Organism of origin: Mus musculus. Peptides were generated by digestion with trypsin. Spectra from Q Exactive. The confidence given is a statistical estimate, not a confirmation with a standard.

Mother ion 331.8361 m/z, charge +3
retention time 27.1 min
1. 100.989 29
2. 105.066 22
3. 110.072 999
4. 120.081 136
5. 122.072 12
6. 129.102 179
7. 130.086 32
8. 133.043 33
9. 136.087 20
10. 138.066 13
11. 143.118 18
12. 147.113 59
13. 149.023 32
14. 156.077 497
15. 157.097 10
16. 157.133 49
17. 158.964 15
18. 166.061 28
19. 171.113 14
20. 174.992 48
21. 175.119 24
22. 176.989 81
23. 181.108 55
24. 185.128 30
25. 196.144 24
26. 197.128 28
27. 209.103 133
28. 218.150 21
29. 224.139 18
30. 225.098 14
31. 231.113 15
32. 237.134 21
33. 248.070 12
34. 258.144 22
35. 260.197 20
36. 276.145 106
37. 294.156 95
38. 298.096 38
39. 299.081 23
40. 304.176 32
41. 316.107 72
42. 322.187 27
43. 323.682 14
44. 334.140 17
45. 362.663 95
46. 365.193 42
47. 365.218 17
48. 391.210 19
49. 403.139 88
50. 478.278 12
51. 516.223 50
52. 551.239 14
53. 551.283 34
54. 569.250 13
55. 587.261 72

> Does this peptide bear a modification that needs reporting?
Yes. Present: carbamidomethylation on C8.

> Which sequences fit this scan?
LGVHALSC(cam)H
Probability: 99%

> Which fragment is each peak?
Imm-H (110.072), int(GV-CO) (129.102), Imm-C(cam) (133.043), y1-H2O (138.066), a2 (143.118), y1 (156.077), int(GV) (157.097), int(AL-CO) (157.133), b2 (171.113), int(HA-CO) (181.108), int(AL) (185.128), int(HA) (209.103), int(VH) (237.134), int(SC(cam)) (248.070), int(GVH) (294.156), y2-H2O (298.096), y2 (316.107), int(HAL) (322.187), y6++ (362.663), int(GVHA) (365.193), y3 (403.139), b5 (478.278), y4 (516.223), y5-H2O (569.250), y5 (587.261)

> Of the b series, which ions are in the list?
b2 and b5.